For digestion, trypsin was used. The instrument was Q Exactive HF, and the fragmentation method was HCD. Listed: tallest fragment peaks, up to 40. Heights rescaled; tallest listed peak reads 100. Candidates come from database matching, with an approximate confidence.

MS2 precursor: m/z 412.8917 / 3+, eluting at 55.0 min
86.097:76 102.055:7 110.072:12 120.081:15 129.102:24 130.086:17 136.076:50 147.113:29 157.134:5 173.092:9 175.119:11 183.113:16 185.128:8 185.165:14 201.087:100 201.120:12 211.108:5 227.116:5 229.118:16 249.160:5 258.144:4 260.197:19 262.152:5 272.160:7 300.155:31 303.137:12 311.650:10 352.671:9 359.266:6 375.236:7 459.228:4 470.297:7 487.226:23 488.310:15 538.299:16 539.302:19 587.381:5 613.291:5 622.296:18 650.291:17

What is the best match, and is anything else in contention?
SRENYVEVLK
Estimated probability: 0.99
Competing matches: n/a

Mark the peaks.
* 86.097 = immonium L/I
* 102.055 = immonium E
* 129.102 = y1-H2O
* 130.086 = y1-NH3
* 136.076 = immonium Y
* 147.113 = y1
* 227.116 = b2-NH3
* 260.197 = y2
* 359.266 = y3
* 470.297 = y4-H2O
* 487.226 = b4
* 488.310 = y4
* 587.381 = y5
* 622.296 = a5
* 650.291 = b5

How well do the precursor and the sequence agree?
The m/z calculates to 412.8909, so the error is +1.8 ppm.